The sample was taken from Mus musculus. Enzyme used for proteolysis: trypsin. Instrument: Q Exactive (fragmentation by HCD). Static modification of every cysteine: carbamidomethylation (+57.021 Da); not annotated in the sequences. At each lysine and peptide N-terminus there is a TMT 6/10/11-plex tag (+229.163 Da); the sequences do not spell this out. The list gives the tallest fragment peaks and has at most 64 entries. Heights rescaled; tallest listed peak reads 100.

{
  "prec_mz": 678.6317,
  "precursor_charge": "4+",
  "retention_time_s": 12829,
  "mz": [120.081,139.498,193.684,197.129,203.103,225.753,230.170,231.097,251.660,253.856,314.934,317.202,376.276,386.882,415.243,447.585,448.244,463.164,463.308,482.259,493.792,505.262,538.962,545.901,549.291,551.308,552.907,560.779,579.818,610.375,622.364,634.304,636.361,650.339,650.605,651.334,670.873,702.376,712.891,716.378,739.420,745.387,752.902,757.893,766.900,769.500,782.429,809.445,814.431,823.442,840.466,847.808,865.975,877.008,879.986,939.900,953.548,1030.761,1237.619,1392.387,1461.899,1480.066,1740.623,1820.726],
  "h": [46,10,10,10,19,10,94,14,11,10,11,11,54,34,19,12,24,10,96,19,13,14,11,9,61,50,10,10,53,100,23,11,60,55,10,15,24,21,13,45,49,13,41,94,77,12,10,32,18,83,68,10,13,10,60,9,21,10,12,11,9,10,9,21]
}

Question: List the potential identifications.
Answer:
#1 HDFKDGICTLLITEFSK 99%

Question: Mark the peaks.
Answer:
m/z 120.081: immonium F
m/z 203.103: internal TE-CO
m/z 230.170: tag ion
m/z 231.097: internal TE
m/z 376.276: y1
m/z 386.882: b6+++
m/z 463.308: y2
m/z 482.259: b2
m/z 493.792: b4++
m/z 551.308: b5++
m/z 579.818: b6++
m/z 610.375: y3
m/z 636.361: b7++
m/z 716.378: b8++
m/z 739.420: y4
m/z 757.893: b9-H2O++
m/z 766.900: b9++
m/z 782.429: y16+++
m/z 814.431: b10-H2O++
m/z 823.442: b10++
m/z 840.466: y5
m/z 879.986: b11++
m/z 953.548: y6

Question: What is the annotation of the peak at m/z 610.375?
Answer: What appears at m/z 610.375 is y3, namely the last 3 residues (FSK), charge 1+.

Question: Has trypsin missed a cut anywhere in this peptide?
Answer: 1 in total, after K4.